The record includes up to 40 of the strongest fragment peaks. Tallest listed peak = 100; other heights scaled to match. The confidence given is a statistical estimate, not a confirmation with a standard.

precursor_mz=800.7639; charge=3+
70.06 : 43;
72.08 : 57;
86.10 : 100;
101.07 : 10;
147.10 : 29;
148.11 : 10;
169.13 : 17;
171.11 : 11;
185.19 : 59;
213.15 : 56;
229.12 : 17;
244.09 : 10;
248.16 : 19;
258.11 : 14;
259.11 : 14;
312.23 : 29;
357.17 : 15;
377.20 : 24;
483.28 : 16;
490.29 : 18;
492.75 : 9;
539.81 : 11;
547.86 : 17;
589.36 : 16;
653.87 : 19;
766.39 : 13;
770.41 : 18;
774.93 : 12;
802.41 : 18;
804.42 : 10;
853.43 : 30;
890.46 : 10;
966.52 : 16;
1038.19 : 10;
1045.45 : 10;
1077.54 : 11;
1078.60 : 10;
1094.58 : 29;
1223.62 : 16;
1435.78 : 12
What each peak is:
- immonium L/I, 86.10
- immonium V, 72.08
- immonium P, 70.06
- y7+, 853.43
- b3+, 312.23
- y9+, 1094.58
- y3+, 377.20
- y2+, 248.16
- y4+, 490.29
- int VE, 229.12
- y10+, 1223.62
- y8+, 966.52
- int EQ, 258.11
- y6+, 766.39
- y12+, 1435.78
- y9-NH3+, 1077.54
- immonium Q, 101.07
- b10+, 1078.60
Proposed peptides:
#1 VLVVDDQPVIVEQLSEFLETK, 0.99
PTMs: none
Molecular formula: C109H178N24O36
Explained intensity: 54%
Cleavages seen: 11 of 20
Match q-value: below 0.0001
Protein's organism: Pseudomonas putida
Measured neutral mass: 2399.270 Da

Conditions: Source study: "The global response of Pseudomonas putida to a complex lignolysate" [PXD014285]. In terms of species, the sample is from Pseudomonas putida KT2440. The sample: strain: KT2440; material: cell pellet; time: 10 hours. Proteolysis was carried out with trypsin. What were the spectra measured on? 6550 iFunnel Q-TOF LC/MS.